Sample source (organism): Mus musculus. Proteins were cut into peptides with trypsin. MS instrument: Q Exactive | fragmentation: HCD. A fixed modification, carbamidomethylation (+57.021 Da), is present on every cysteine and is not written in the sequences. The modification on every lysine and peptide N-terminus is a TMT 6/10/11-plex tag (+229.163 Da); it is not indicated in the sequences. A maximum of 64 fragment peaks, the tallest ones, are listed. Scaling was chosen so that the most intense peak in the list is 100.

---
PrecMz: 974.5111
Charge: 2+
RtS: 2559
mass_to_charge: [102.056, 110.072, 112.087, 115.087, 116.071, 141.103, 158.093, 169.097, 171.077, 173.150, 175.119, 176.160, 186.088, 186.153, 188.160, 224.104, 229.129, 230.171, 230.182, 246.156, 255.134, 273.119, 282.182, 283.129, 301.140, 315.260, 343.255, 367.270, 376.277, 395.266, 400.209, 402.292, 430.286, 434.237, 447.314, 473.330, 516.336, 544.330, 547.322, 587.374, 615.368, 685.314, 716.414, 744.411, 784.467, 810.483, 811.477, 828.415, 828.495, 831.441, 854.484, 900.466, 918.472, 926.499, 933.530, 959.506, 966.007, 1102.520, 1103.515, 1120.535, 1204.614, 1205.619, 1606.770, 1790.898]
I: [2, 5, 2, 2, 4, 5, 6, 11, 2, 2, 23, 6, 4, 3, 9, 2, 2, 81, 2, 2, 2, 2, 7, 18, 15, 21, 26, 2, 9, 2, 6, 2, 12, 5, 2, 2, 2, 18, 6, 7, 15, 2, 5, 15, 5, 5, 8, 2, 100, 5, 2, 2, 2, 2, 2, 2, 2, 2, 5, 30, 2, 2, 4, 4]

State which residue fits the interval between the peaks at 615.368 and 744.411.
The interval measures 129.043 and matches glutamate (E), residue mass 129.043.

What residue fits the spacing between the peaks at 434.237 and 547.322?
Peak-to-peak difference 113.085; matches leucine or isoleucine (L/I), residue mass 113.084.

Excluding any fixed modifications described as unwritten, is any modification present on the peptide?
The answer is no.

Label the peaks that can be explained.
m/z 175.119: y1
m/z 246.156: y2
m/z 434.237: y4
m/z 547.322: y5
m/z 828.495: y8
m/z 1204.614: y12
m/z 343.255: b1
m/z 430.286: b2
m/z 544.330: b3
m/z 615.368: b4
m/z 744.411: b5
m/z 831.441: b6
m/z 918.472: b7
m/z 1120.535: b9
m/z 158.093: y1-NH3
m/z 229.129: y2-NH3
m/z 810.483: y8-H2O
m/z 926.499: y9-NH3
m/z 900.466: b7-H2O
m/z 1102.520: b9-H2O
m/z 1103.515: b9-NH3
m/z 315.260: a1
m/z 402.292: a2
m/z 516.336: a3
m/z 587.374: a4
m/z 716.414: a5
m/z 966.007: p-NH3^2+
m/z 141.103: int(PA-CO)
m/z 169.097: int(PA)
m/z 186.088: int(NA)
m/z 273.119: int(SNA)
m/z 282.182: int(PAI)
m/z 395.266: int(PAIL)
m/z 102.056: imm(E)
m/z 112.087: imm(R-NH3)
m/z 230.171: whole tag
m/z 1205.619: y12 isotope

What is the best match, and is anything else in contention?
LSNAESSSDPAILSTAR - almost certain

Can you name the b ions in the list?
b1, b2, b3, b4, b5, b6, b7 and b9.

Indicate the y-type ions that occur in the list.
y1, y2, y4, y5, y8 and y12.

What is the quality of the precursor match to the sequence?
Calculation gives m/z 974.5129, hence an error of -1.8 ppm.